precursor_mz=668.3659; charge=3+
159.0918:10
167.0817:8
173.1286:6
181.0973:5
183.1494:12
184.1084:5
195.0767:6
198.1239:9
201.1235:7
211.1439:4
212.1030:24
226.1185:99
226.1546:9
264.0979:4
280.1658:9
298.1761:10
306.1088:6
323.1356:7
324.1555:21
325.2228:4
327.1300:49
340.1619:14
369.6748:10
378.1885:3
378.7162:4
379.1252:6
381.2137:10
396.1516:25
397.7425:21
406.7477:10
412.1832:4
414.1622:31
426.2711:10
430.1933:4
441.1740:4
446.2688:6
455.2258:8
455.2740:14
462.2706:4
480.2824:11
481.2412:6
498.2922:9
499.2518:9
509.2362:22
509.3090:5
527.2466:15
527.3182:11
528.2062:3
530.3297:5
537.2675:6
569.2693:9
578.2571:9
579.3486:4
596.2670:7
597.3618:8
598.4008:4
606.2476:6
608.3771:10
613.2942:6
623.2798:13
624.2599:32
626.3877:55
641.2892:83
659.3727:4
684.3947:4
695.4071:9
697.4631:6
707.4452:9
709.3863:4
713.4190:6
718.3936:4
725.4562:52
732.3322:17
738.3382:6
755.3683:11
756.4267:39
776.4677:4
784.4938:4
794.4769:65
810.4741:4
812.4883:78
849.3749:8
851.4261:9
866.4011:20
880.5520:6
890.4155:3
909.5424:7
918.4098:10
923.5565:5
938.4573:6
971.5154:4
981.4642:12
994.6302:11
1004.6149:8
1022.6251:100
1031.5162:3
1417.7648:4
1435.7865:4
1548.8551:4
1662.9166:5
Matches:
#1 KPTVTVVSPLPNDSINPQP: 99%
Calculated monoisotopic mass: 2002.0735 Da
Bonds covered: 11 of 18
Observed mass: 2002.076 Da
Residues the ladder does not order: K1-P2, T3-V4, P11-S14, P17-P19
Fragment ions: 455.23 is y4, 981.46 is y9, 226.15 is b2, 426.27 is b4, 527.32 is b5, 626.39 is b6, 725.46 is b7, 812.49 is b8, 406.75 is b8^2, 909.54 is b9, 455.27 is b9^2, 1022.63 is b10, 1435.79 is b14, 718.39 is b14^2, 1548.86 is b15, 1662.92 is b16, 226.12 is y2-H2O, 324.16 is y3-NH3, 866.40 is y8-H2O, 509.31 is b5-H2O, 608.38 is b6-H2O, 707.45 is b7-H2O, 794.48 is b8-H2O, 397.74 is b8-H2O^2, 446.27 is b9-H2O^2, 1004.61 is b10-H2O, 1417.76 is b14-H2O, 709.39 is b14-H2O^2, 697.46 is a7, 784.49 is a8, 994.63 is a10, 280.17 is internal PTV-H2O, 298.18 is internal PTV, 327.13 is internal PND, 340.16 is internal NPQ, 414.16 is internal PNDS, 430.19 is internal NDSI, 498.29 is internal PTVTV, 527.25 is internal PNDSI, 537.27 is internal PLPND, 597.36 is internal PTVTVV, 641.29 is internal PNDSIN

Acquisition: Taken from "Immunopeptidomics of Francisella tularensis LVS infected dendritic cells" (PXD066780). MHC-II (I-Ab) complexes were immunoprecipitated with Y-3P antibody, acid-eluted and cleaned by SCX and C18 solid-phase extraction. Bacterial pellets were lysed in SDC and digested with Lys-C/trypsin. Nano-LC C18 reversed phase with positive-mode HCD DDA on a Q Exactive. These are peptides measured without any protease digest. Spectra from Q Exactive.